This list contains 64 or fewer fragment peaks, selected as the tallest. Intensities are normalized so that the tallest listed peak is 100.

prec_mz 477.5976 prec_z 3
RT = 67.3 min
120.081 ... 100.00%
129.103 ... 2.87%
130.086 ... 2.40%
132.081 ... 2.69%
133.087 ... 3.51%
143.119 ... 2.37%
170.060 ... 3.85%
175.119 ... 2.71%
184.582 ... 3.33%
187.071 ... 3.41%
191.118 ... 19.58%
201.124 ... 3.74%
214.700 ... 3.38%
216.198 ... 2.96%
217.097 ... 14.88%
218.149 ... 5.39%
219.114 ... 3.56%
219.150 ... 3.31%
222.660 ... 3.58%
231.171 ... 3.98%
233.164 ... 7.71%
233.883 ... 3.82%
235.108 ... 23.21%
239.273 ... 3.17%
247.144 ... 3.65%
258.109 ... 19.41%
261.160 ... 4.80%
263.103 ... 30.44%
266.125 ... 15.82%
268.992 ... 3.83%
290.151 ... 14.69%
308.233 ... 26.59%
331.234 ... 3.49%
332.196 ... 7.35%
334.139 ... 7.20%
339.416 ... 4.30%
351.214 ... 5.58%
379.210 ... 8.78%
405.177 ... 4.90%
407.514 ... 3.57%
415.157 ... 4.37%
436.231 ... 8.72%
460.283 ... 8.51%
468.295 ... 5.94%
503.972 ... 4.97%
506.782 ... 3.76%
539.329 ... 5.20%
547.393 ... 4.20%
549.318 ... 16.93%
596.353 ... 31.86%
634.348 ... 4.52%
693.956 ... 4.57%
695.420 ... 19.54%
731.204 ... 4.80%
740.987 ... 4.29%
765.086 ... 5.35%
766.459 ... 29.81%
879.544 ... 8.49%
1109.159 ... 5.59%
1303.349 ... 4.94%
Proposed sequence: FDAAFLAVGAHIAK [0.99]
Elemental formula: C68H103N17O17; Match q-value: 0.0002; From protein: Glutamate synthase (THSYN_07090, A0A2K8U5A5); Residues: 209-222; Organism: Candidatus Thiodictyon; Observed mass: 1429.771 Da; Order taken from the database: F1-D2, A13-K14
Fragment annotation: 218.149 is y2, 331.234 is y3, 468.295 is y4, 539.329 is y5, 596.353 is y6, 695.420 is y7, 766.459 is y8, 879.544 is y9, 263.103 is b2, 334.139 is b3, 405.177 is b4, 129.103 is y1-H2O, 130.086 is y1-NH3, 201.124 is y2-NH3, 235.108 is a2, 187.071 is int DA, 191.118 is int AF-CO, 219.114 is int AF, 233.164 is int FL-CO, 258.109 is int DAA, 261.160 is int FL, 266.125 is int GAH, 290.151 is int AAF, 332.196 is int AFL, 379.210 is int GAHI, 120.081 is imm F

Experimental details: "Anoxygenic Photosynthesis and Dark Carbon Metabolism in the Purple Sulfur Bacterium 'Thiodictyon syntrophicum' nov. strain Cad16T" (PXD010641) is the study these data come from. The sample was taken from Candidatus Thiodictyon syntrophicum str. Cad16. The sample: strain: Cad16T; genome: GCA_002813775.1; material: cells from in situ dialysis bag culture; medium: autotrophic Pfennig's medium II; setting: Lake Cadagno chemocline, in situ. The peptides come from proteins digested with trypsin. The instrument in this experiment was Q Exactive; ions were fragmented by HCD.